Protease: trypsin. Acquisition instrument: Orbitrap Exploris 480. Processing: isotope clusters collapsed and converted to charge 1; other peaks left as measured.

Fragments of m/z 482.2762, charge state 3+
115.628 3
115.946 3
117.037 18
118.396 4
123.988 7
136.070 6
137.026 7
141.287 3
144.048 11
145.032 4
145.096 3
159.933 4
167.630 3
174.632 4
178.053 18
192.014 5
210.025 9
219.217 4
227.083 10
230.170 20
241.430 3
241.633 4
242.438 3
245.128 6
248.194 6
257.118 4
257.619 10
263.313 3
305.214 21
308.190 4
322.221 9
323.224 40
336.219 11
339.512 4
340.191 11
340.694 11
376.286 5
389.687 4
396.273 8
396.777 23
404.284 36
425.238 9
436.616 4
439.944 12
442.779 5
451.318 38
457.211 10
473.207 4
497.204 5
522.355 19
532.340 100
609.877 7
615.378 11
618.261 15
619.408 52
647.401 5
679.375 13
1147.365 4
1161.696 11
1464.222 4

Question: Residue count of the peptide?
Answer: The peptide is 7 residues long.

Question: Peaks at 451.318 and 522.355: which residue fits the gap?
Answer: The residue mass of alanine (A) is 71.037, which matches the gap of 71.037.

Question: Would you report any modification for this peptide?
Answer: Yes, report a TMTpro tag on the N-terminus, oxidation on M3, oxidation on M4 and a TMTpro tag on K7.

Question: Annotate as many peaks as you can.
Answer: 451.318 = y1 +K[TMTpro] | 522.355 = y2 +A | 619.408 = y3 +P | 404.284 = b1 +[TMTpro]-V | 532.340 = b2 +Q | 679.375 = b3 +M[Oxidation] | 615.378 = b3-CH4SO | 376.286 = a1 | 305.214 = intact tag

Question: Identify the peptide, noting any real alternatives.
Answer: [TMTpro]-VQM[Oxidation]M[Oxidation]PAK[TMTpro] (0.99)

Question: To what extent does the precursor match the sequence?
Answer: The calculated m/z equals 482.2764; accordingly, the error equals -0.5 ppm.

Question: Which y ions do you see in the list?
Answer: y1, y2 and y3.

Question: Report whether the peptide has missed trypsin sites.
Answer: No, none.